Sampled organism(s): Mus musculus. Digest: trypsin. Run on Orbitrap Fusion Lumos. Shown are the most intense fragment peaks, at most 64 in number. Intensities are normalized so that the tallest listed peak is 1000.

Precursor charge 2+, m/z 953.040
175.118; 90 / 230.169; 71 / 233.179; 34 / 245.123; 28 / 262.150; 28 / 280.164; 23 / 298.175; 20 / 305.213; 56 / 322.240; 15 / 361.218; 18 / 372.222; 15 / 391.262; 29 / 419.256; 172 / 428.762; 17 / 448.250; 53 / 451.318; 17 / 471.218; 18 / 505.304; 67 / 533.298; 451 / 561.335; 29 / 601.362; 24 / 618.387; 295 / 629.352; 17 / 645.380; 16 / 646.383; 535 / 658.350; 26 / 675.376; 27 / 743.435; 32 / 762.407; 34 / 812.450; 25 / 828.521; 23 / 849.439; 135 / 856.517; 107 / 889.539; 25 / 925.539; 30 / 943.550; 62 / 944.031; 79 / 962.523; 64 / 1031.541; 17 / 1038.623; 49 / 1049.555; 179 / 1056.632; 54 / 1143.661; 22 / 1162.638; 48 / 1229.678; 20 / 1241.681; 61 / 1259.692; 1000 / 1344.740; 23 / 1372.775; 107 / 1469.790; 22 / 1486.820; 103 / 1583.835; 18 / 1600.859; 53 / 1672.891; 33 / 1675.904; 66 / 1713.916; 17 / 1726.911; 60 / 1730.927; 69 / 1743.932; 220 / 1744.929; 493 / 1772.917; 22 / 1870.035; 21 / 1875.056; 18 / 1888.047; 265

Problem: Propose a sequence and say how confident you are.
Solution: (tmtpro)-NNLPISISSNISVSR (near certain)

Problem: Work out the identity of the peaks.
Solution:
ion	m/z
y1	175.118
y2-NH3	245.123
y2	262.150
internal-PIS-H2O	280.164
internal-PIS	298.175
tag ion	305.213
y3	361.218
a1	391.262
b1	419.256
y4	448.250
a2	505.304
b2	533.298
y5	561.335
a3	618.387
b3-NH3	629.352
b3	646.383
y6-NH3	658.350
y6	675.376
b4	743.435
y7	762.407
a5	828.521
y8	849.439
b5	856.517
b6-H2O	925.539
b6	943.550
p-H2O(2+)	944.031
y9	962.523
y10-H2O	1031.541
b7-H2O	1038.623
y10	1049.555
b7	1056.632
b8	1143.661
y11	1162.638
y12-H2O	1241.681
y12	1259.692
b10	1344.740
y13	1372.775
y14-NH3	1469.790
y14	1486.820
b14-NH3	1713.916

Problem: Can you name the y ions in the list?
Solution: y1, y2, y3, y4, y5, y6, y7, y8, y9, y10, y11, y12, y13 and y14.

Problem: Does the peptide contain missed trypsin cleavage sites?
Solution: No.

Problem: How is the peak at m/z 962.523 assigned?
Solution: The ion observed at m/z 962.523 is y9. It represents the last 9 residues (ISSNISVSR), charge 1+.

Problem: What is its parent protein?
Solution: Titin (Ttn, A2ASS6), residues 34959 to 34973.